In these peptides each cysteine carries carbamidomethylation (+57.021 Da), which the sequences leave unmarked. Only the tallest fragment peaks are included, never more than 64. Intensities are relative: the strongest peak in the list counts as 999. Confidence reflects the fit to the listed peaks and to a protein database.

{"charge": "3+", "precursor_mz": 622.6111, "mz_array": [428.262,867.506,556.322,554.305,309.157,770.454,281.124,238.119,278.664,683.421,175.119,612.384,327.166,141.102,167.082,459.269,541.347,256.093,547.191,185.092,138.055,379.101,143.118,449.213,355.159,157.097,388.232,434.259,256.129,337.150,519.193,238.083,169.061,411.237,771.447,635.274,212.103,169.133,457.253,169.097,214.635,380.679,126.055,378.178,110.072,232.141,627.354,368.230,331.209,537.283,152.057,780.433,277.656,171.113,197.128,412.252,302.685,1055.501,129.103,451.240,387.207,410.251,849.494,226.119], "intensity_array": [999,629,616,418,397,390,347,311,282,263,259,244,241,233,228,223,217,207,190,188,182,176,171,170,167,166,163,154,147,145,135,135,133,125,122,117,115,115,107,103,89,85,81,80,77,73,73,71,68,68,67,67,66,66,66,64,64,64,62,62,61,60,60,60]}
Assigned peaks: 175.119 y1 | 232.141 y2 | 331.209 y3 | 428.262 y4 | 214.635 y4^2+ | 541.347 y5 | 612.384 y6 | 683.421 y7 | 770.454 y8 | 867.506 y9 | 434.259 y9^2+ | 410.251 y4-H2O | 411.237 y4-NH3 | 849.494 y9-H2O | 169.061 b2-H2O | 256.093 b3-H3PO4 | 355.159 b4-H3PO4 | 238.119 int APS-H2O | 256.129 int APS | 327.166 int APSA | 379.101 int PNS(ph) | 547.191 int PNS(ph)PA | 771.447 y8 M+1
Best hit: EGS(ph)VPNS(ph)PAPSAALPVGR
Match confidence: confident, 99%
PTMs: phosphorylation on S3 and phosphorylation on S7 | Chemical formula: C73H122N22O31P2 | Error: -0.4 ppm | Neutral mass: 1864.811 Da | Residues the ladder does not order: E1-A9

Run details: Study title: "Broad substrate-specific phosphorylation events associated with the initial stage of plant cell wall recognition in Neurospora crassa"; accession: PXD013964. Biological source: Neurospora crassa. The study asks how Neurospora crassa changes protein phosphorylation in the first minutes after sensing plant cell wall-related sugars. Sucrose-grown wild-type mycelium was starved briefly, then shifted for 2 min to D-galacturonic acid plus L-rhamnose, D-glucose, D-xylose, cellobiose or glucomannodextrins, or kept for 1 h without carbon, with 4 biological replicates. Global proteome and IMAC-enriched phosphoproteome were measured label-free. The sample: strain: FGSC 2489; genotype: wild type; medium: Vogel's salts, pre-grown on 2% sucrose; treatment: D-glucose; dose: 2 mM; time: 2 minute; extract: IMAC phosphopeptide enrichment. Data were collected on Q Exactive.